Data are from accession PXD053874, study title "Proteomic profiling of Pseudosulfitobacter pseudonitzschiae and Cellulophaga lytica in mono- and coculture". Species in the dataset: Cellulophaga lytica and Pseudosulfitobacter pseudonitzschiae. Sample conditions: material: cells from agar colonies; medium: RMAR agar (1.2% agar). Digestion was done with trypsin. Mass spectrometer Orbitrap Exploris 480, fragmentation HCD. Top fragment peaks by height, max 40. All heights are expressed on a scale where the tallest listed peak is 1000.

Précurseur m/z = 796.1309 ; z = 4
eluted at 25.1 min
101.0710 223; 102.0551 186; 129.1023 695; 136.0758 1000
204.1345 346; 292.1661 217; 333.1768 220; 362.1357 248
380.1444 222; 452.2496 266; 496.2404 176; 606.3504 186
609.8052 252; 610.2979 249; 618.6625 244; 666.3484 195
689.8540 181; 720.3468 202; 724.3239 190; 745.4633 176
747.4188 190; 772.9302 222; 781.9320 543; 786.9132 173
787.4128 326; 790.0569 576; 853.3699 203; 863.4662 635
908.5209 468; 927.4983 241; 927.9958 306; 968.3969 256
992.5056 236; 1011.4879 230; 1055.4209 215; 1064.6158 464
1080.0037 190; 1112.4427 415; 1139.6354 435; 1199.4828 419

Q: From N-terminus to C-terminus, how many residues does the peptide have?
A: Length: 27 residues.

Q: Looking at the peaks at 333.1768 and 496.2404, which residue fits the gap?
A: The difference is 163.0636, which corresponds to tyrosine (Y), residue mass 163.0633.

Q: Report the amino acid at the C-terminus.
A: Lysine, K.

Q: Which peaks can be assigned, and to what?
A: [(136.0758, "immonium Y"), (129.1023, "y1-H2O+"), (863.4662, "b14++"), (781.9320, "b13++"), (1199.4828, "y11+"), (1112.4427, "y10+"), (204.1345, "y2+"), (787.4128, "b6-NH3+"), (927.9958, "b15++ M+1"), (968.3969, "y8+"), (618.6625, "b15+++"), (927.4983, "b15++"), (101.0710, "immonium Q"), (772.9302, "b13-H2O++"), (333.1768, "y3+"), (292.1661, "b2+"), (1055.4209, "y9+"), (853.3699, "y7+"), (724.3239, "y6+"), (102.0551, "immonium E"), (496.2404, "y4+")]

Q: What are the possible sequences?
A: YKKPWTTLKDISTYQESGSDENNYEGK
Confidence in the match: high

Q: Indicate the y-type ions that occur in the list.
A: y2, y3, y4, y6, y7, y8, y9, y10 and y11.

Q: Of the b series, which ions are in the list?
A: b2, b13, b14 and b15.

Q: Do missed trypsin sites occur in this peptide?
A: Missed sites: 2, after K2 and K9.

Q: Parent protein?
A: Type I phosphodiesterase/nucleotide pyrophosphatase (Celly_2080, F0REC6, Cellulophaga lytica), residues 231 to 257.